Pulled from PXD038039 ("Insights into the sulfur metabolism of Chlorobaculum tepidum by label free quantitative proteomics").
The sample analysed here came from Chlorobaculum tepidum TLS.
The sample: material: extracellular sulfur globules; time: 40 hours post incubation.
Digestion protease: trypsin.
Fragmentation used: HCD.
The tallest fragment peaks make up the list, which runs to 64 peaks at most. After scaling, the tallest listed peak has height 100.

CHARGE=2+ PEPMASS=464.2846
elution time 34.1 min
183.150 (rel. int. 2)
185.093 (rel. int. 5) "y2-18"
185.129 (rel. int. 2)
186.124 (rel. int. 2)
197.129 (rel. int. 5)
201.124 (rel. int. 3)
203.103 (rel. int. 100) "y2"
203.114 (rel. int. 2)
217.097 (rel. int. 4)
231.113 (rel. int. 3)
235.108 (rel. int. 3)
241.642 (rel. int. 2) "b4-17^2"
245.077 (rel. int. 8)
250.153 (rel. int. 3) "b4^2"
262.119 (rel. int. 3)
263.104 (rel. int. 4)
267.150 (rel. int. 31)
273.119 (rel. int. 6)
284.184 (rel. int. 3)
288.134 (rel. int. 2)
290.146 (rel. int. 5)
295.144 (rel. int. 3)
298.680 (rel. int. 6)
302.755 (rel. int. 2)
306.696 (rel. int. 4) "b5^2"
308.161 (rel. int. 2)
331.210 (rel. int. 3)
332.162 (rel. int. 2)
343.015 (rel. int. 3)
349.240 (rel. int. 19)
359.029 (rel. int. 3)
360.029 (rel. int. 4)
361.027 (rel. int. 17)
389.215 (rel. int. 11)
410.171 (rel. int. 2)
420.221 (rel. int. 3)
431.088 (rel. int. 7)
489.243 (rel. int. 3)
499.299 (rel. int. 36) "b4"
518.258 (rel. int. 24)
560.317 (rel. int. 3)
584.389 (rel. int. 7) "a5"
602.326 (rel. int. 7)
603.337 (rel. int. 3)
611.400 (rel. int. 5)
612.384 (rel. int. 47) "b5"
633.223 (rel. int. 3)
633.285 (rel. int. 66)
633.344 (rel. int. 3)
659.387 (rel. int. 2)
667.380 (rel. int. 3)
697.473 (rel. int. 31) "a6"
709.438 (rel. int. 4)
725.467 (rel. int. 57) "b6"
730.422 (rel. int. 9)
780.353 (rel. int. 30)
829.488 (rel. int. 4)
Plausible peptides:
* KRVDIIPS: more likely than not